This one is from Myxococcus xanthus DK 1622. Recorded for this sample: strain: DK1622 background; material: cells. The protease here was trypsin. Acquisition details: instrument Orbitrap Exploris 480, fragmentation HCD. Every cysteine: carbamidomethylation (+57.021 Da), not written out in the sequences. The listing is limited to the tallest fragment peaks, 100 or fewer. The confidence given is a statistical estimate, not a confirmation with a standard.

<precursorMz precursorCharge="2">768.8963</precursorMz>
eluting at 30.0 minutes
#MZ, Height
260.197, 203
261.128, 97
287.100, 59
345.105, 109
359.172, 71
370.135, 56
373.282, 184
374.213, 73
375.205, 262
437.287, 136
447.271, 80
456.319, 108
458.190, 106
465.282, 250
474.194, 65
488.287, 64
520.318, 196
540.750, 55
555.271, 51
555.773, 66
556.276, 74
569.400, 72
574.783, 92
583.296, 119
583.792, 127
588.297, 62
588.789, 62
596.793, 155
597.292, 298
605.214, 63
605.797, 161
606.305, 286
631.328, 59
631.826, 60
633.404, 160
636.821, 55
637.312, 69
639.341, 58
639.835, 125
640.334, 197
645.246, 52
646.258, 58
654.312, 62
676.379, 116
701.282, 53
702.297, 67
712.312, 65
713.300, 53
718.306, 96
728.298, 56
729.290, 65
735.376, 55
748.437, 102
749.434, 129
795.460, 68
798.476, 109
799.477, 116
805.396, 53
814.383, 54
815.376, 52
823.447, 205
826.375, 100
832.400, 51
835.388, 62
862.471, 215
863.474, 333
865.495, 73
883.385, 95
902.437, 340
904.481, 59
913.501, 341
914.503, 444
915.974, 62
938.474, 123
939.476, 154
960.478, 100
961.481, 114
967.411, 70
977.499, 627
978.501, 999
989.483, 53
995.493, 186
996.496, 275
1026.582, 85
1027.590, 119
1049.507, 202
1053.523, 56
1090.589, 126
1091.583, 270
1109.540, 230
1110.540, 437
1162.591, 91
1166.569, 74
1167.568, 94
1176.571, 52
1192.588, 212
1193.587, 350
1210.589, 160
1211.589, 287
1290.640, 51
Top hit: FVQIFPFTEHSGK 0.90
Molecular formula: C74H105N17O19
Monoisotopic mass: 1535.7773 Da
Source protein: Fic family protein (MXAN_2985, Q1D829)
Protein positions: 237-249
Observed mass: 1535.778 Da
Order not shown by the fragments: F1-V2, P6-K13
Matched peaks:
ion	m/z
y8+	902.44
b3+	375.21
y9+	1049.51
y10+	1162.59
y11-NH3++	637.31
b4+	488.29
y11-H2O++	636.82
y11+	1290.64